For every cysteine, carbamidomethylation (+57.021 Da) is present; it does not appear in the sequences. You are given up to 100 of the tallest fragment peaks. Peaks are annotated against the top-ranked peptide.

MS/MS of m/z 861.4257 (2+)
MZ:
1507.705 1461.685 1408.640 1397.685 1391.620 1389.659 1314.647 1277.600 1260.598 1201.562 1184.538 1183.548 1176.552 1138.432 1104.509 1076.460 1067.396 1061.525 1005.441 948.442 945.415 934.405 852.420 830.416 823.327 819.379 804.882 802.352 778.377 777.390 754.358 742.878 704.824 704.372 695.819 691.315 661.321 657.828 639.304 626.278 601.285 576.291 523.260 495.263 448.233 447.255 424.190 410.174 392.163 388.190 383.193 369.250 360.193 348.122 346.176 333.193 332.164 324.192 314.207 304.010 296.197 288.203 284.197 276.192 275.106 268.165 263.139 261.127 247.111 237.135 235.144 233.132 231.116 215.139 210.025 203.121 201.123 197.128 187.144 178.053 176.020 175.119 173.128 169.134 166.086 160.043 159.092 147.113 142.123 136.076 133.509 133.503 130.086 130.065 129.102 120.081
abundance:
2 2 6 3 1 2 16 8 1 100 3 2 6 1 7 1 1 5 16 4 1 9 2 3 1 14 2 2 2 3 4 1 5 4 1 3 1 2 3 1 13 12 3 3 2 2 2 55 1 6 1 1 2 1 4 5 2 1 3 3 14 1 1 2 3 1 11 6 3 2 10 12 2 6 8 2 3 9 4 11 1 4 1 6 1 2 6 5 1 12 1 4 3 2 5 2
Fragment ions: 129.102: y1-H2O, 130.086: y1-NH3, 147.113: y1, 159.092: immonium W, 187.144: a2, 197.128: b2-H2O, 215.139: b2, 296.197: b3-H2O, 314.207: b3, 332.164: int. TVM, 333.193: y2, 348.122: int. MTD, 639.304: y10 2+, 661.321: b6, 695.819: y11-H2O 2+, 704.372: y5, 704.824: y11 2+, 754.358: y12 2+, 804.882: y13 2+, 852.420: p-H2O 2+, 948.442: y7, 1061.525: y8, 1176.552: y9, 1277.600: y10, 1389.659: b12, 1391.620: y11-NH3, 1408.640: y11, 1507.705: y12
Ranking:
#1 LTVMTDLEDKNEWK	almost certain
Mass error: +1.5 ppm; Explained intensity: 22%; Cleavages seen: 10 of 13; Neutral mass: 1720.837 Da
Likely interfering peptide: YVM(+15.99)LPVADQDQCIR (2+), giving 175.119: y1, 263.139: b2, 288.203: y2, 410.174: b3, 448.233: y3, 523.260: b4, 576.291: y4, 691.315: y5, 819.379: y6, 934.405: y7, 1005.441: y8, 1104.509: y9, 1201.562: y10, 1314.647: y11, 1461.685: y12

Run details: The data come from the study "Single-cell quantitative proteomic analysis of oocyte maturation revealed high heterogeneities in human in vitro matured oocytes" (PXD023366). This one is from Homo sapiens. Sample details: material: oocyte (single cell); time: metaphase II; treatment: in vitro maturation. The proteins underwent trypsin digestion. Measured on Q Exactive HF (HCD).